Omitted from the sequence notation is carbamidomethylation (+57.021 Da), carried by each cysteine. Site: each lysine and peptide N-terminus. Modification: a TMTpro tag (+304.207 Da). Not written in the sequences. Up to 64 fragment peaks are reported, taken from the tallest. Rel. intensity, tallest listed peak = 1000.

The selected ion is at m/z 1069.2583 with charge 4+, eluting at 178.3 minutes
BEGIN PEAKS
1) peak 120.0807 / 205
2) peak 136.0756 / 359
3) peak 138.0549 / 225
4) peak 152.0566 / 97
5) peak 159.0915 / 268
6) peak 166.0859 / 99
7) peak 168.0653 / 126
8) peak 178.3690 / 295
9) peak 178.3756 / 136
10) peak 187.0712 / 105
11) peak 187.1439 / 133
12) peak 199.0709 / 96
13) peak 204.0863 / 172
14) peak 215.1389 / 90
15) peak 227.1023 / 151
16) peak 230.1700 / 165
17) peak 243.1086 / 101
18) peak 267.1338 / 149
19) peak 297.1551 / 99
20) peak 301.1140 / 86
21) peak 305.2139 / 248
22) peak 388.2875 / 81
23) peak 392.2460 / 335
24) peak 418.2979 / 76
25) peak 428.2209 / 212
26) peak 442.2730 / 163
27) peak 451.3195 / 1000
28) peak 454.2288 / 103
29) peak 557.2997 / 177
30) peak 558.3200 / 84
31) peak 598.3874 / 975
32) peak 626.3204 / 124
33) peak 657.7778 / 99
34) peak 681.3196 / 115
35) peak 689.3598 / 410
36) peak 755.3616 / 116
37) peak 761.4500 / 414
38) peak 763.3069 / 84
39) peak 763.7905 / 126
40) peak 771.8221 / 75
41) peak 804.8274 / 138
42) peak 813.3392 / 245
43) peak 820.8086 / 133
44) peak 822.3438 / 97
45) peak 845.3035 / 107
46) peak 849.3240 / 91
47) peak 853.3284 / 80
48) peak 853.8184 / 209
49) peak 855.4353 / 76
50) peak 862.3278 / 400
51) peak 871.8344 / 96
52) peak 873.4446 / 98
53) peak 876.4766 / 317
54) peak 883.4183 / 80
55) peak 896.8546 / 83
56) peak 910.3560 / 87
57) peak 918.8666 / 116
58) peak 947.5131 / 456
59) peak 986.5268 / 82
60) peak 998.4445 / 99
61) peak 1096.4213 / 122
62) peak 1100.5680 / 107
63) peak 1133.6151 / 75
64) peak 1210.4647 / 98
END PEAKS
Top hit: HDS(+79.97)EQDNSDNNTIFVQGLGENVTIESVADYFK, probability 0.95
Calculated mass: 4272.9986 Da
Error: +1.3 ppm
Matched intensity: 56%
Cleavages seen: 12 of 31
Assigned peaks: 451.32 y1; 598.39 y2; 947.51 y5; 761.45 y3; 862.33 b12-H2O²⁺; 136.08 imm(Y); 876.48 y4; 305.21 intact tag; 120.08 imm(F); 557.30 b2; 442.27 b1; 820.81 b11²⁺; 187.14 internal TI-CO; 763.79 b10²⁺; 626.32 b3-H3PO4; 1096.42 b6; 918.87 b13-H2O²⁺; 755.36 b4-H3PO4; 187.07 internal GE; 657.78 b9-H3PO4²⁺; 998.44 b6-H3PO4; 1210.46 b7; 822.34 b12-H3PO4²⁺; 215.14 internal TI; 301.11 internal GEN; 883.42 b5-H3PO4; 771.82 b11-H3PO4²⁺; 1133.62 y7

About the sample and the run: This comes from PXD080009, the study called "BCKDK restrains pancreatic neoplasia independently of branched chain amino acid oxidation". The sample material stems from Mus musculus. Pancreas ground under liquid nitrogen, lysed with SDC, S-trap tryptic digestion, TMTpro 16-plex labelling, Fe-NTA phosphopeptide enrichment, nanoLC Orbitrap Fusion Lumos with FAIMS, DDA hrMS2. The sample: material: pancreas tissue; extract: phosphopeptide enrichment (Fe-NTA). Protease used: trypsin. Which instrument and fragmentation? Orbitrap Fusion Lumos and HCD.